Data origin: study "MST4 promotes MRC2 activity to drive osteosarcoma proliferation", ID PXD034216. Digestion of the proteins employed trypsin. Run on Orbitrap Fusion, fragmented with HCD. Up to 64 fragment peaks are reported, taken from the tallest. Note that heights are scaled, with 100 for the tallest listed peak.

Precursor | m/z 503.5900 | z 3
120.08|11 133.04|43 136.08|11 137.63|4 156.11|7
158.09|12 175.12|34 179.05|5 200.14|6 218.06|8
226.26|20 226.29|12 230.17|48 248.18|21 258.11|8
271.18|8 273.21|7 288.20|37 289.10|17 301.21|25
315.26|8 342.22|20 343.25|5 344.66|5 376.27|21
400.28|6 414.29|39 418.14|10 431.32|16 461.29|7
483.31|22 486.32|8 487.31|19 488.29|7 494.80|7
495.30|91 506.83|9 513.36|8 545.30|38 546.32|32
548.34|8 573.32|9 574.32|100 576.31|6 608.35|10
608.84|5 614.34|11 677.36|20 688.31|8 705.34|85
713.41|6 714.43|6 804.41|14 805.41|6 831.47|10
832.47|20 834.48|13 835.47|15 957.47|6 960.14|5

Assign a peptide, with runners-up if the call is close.
(tmt)-ALC(cam)MVC(cam)GAEIR, secure

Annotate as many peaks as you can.
imm. C(cam) at 133.04, y1-NH3 at 158.09, y1 at 175.12, internal-C(cam)G at 218.06, whole tag at 230.17, internal-GAE at 258.11, y2-NH3 at 271.18, a1 at 273.21, y2 at 288.20, internal-C(cam)GA at 289.10, b1 at 301.21, y6-NH3²⁺ at 344.66, b2 at 414.29, internal-C(cam)GAE at 418.14, y4 at 488.29, y5 at 545.30, a3 at 546.32, b3 at 574.32, y6-NH3 at 688.31, y6 at 705.34, y7 at 804.41